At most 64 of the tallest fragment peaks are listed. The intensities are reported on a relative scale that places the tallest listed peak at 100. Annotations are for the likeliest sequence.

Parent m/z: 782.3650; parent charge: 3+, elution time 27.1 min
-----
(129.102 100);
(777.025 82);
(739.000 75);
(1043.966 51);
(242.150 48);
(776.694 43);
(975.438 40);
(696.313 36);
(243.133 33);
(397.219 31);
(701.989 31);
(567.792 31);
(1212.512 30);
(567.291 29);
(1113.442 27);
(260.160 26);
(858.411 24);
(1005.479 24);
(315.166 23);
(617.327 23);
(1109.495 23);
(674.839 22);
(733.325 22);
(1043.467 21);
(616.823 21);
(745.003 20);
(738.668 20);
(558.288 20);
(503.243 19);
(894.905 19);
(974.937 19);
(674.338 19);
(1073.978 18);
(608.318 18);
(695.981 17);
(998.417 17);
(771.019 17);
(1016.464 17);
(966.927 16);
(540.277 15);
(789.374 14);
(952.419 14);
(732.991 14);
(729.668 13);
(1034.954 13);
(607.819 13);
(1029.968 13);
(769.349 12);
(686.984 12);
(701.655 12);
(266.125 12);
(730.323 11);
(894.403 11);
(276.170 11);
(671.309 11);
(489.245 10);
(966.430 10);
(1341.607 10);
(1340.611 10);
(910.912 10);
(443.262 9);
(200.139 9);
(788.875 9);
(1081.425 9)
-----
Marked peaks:
260.160,y2 +QL
397.219,y3 +H
769.349,y6 +ENE
998.417,y8 +ND
1113.442,y9 +D
1212.512,y10 +V
1340.611,y11 +K
894.403,y14^2 +YHF
200.139,b2 +KA
315.166,b3 +D
443.262,b4 +K
558.288,b5 +D
858.411,b7 +YH
1005.479,b8 +F
503.243,b8^2
567.291,b9^2 +K
616.823,b10^2 +V
674.338,b11^2 +D
788.875,b13^2 +ND
974.937,b16^2 +ENE
1043.467,b17^2 +H
242.150,y2-H2O
243.133,y2-NH3
540.277,b5-H2O
607.819,b10-H2O^2
966.430,b16-NH3^2
1034.954,b17-NH3^2
776.694,p-NH3^3
567.792,b9^2 M+1
608.318,b10-H2O^2 M+1
617.327,b10^2 M+1
674.839,b11^2 M+1
777.025,p-NH3^3 M+1
789.374,b13^2 M+1
894.905,y14^2 M+1
966.927,b16-NH3^2 M+1
975.438,b16^2 M+1
1043.966,b17^2 M+1
1341.607,y11 M+1
Plausible peptides:
1) KADKDYHFKVDNDENEHQL | 0.99
Elemental formula: C101H149N29O36
Precursor mass error: +0.5 ppm
Cleavages seen: 12 of 18
Protein match: Nucleophosmin (NPM1, P06748)
Protein positions: 24-42
Measured neutral mass: 2344.073 Da
Order taken from the database: K1-A2, Y6-H7, N12-D13, E14-E16, Q18-L19

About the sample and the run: The origin of the sample is Homo sapiens. The sample: strain: HEK 293T; extract: chymotrypsin digest. The digestion used chymotrypsin. The spectra come from Q Exactive, and fragmentation was by HCD.